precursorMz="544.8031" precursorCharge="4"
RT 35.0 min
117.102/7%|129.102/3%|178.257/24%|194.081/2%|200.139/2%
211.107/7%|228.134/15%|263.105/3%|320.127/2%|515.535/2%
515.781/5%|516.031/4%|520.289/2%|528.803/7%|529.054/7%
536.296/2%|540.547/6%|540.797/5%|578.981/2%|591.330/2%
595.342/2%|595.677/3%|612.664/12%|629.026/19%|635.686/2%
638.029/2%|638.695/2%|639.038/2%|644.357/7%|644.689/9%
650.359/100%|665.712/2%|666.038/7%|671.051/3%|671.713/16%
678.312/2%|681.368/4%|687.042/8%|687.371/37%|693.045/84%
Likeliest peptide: VQLTGYRVRVTPKEKTGPM[+15.9949], probability 90%
Mods: oxidation on M19
Molecular formula: C95H162N28O28S
Matched intensity: 58%
Cleavages seen: 8 of 18
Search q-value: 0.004
Protein: Fibronectin (FN1, P02751)
Residues: 1838-1856
Neutral mass: 2175.183 Da
Ions assigned:
  200.14 a2
  211.11 b2-NH3
  228.13 b2
  263.11 y2
  320.13 y3
  528.80 b9-NH3++
  540.55 prec-NH3++++
  540.80 prec-NH3++++ isotope
  578.98 y15+++
  612.66 y16+++
  638.70 b17+++
  650.36 y17+++
  671.05 b18+++
  678.31 y6
  693.05 y18+++

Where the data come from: The sample analysed here came from Homo sapiens. Experimental condition: material: brain tumor tissue; clinical group: medulloblastoma; extract: HLA class II immunoprecipitation (Tü39 and L243). The peptides were not produced by a protease digestion step. Instrument: Orbitrap Fusion Lumos, HCD.